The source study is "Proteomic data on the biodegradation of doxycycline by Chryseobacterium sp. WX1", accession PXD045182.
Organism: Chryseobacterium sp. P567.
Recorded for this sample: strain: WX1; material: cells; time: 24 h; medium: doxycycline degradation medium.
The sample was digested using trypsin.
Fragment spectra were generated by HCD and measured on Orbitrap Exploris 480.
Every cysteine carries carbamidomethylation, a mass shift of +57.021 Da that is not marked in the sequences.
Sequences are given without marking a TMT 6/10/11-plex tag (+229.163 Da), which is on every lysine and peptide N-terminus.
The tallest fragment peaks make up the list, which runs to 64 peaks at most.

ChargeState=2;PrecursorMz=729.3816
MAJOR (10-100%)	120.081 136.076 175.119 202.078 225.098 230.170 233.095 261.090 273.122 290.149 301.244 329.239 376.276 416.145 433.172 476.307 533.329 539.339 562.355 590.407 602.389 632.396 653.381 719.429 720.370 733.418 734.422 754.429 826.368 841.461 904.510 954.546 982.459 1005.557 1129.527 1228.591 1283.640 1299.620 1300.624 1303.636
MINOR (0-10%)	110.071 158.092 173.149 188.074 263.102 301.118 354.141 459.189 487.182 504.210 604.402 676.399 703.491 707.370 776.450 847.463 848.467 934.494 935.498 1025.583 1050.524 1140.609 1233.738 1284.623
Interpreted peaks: 120.081: immonium F, 136.076: immonium Y, 158.092: y1-NH3, 175.119: y1, 230.170: whole tag, 273.122: y2-NH3, 290.149: y2, 301.244: a1, 329.239: b1, 476.307: b2, 533.329: b3, 604.402: a4, 632.396: b4, 719.429: b5, 720.370: precursor-H2O²⁺, 776.450: b6, 826.368: y7, 904.510: b7, 982.459: y9, 1005.557: b8, 1129.527: y10, 1283.640: b10
Peptide candidates:
1) VFGVSGQTYDR (confidence 0.99)
PTMs: only the fixed ones
Elemental formula: C62[13C]4H101N16[15N]O20
Monoisotopic mass: 1456.7513 Da
Error: -1.8 ppm
Intensity explained: 49%
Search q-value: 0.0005
Order not shown by the fragments: none